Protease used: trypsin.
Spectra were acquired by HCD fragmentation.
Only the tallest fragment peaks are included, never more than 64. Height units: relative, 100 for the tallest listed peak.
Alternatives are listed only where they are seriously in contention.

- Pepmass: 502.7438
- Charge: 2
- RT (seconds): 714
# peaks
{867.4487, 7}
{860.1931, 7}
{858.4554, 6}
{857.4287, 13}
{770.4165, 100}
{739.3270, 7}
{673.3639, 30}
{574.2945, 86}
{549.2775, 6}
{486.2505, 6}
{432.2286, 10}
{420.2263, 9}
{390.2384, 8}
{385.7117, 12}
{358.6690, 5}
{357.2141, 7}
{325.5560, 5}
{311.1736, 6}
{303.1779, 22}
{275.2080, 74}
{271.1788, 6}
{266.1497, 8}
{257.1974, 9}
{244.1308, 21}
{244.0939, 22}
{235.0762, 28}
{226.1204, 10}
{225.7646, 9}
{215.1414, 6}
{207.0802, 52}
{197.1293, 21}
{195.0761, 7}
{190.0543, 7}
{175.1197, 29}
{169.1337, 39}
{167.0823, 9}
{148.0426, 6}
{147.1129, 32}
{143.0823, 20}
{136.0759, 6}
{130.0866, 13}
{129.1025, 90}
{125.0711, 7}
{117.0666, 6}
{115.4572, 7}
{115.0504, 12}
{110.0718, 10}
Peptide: M[+15.9949]SPVAAEQR (99%)
Cleavages seen: 5 of 8 | Measured neutral mass: 1003.473 Da | Order not fixed by the main ion series: M1-S2, A5-E7
What each peak is: 175.1197 = y1+ | 303.1779 = y2+ | 574.2945 = y5+ | 673.3639 = y6+ | 770.4165 = y7+ | 385.7117 = y7++ | 235.0762 = b2+ | 420.2263 = y8-H2O++ | 207.0802 = a2+ | 143.0823 = internal AA | 169.1337 = internal PV-CO | 197.1293 = internal PV